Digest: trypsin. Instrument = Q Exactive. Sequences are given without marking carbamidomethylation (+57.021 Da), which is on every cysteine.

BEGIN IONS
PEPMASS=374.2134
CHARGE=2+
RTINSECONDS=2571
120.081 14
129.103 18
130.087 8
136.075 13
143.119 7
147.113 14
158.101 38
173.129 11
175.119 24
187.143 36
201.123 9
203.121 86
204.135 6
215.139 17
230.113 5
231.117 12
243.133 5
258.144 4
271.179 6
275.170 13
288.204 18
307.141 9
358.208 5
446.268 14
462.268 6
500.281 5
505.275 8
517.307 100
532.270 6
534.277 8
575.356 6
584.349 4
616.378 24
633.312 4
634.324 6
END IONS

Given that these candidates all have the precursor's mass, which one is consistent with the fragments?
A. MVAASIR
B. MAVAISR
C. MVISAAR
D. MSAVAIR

Best fit: A

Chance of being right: 0.99
Peak annotations: 175.119 (y(1)), 288.204 (y(2)), 446.268 (y(4)), 517.307 (y(5)), 616.378 (y(6)), 231.117 (b(2)), 271.179 (y(2)-NH3), 358.208 (y(3)-NH3), 500.281 (y(5)-NH3), 203.121 (a(2)), 173.129 (int. SI-CO), 201.123 (int. SI), 230.113 (int. AAS)